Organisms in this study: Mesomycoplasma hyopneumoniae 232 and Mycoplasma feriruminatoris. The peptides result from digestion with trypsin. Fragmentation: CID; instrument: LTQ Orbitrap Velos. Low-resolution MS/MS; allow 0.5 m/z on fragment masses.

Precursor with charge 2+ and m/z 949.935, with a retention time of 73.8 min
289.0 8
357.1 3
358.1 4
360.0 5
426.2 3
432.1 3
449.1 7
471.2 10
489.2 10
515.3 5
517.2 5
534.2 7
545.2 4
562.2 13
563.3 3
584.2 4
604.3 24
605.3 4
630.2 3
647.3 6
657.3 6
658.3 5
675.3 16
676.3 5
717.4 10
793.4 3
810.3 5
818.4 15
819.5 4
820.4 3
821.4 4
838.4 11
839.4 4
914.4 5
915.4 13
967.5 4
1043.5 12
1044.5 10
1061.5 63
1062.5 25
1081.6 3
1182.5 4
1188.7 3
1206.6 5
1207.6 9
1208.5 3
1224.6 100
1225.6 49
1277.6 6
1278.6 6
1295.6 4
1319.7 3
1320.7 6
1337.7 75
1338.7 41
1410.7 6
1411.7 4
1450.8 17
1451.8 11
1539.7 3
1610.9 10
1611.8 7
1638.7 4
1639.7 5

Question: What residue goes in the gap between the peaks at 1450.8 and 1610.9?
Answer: The residue matching the gap of 160.1 is cysteine (C) with carbamidomethylation, residue mass 160.0.

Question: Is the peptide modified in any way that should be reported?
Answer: Yes. Present: carbamidomethylation on C1 and carbamidomethylation on C4.

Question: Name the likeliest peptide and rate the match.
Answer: C[+57.0215]GAC[+57.0215]ILYENTIDEVNK
Est. probability: 99%

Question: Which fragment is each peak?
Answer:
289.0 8 b3
357.1 3 unassigned
358.1 4 unassigned
360.0 5 unassigned
426.2 3 unassigned
432.1 3 b4-NH3
449.1 7 b4
471.2 10 y4-H2O
489.2 10 y4
515.3 5 unassigned
517.2 5 unassigned
534.2 7 a5
545.2 4 b5-NH3
562.2 13 b5
563.3 3 b5 iso1
584.2 4 unassigned
604.3 24 y5
605.3 4 y5 iso1
630.2 3 unassigned
647.3 6 a6
657.3 6 b6-H2O
658.3 5 unassigned
675.3 16 b6
676.3 5 b6 iso1
717.4 10 y6
793.4 3 unassigned
810.3 5 a7
818.4 15 y7
819.5 4 y7 iso1
820.4 3 unassigned
821.4 4 unassigned
838.4 11 b7
839.4 4 b7 iso1
914.4 5 y8-H2O
915.4 13 y8-NH3
967.5 4 b8
1043.5 12 y9-H2O
1044.5 10 unassigned
1061.5 63 y9
1062.5 25 y9 iso1
1081.6 3 b9
1182.5 4 b10
1188.7 3 unassigned
1206.6 5 y10-H2O
1207.6 9 y10-NH3
1208.5 3 y10-NH3 iso1
1224.6 100 y10
1225.6 49 y10 iso1
1277.6 6 b11-H2O
1278.6 6 unassigned
1295.6 4 b11
1319.7 3 y11-H2O
1320.7 6 y11-NH3
1337.7 75 y11
1338.7 41 y11 iso1
1410.7 6 b12
1411.7 4 b12 iso1
1450.8 17 y12
1451.8 11 y12 iso1
1539.7 3 b13
1610.9 10 y13
1611.8 7 y13 iso1
1638.7 4 b14
1639.7 5 b14 iso1

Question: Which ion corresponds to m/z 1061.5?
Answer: Assignment for m/z 1061.5: y9, i.e. the last 9 residues (ENTIDEVNK), charge 1+.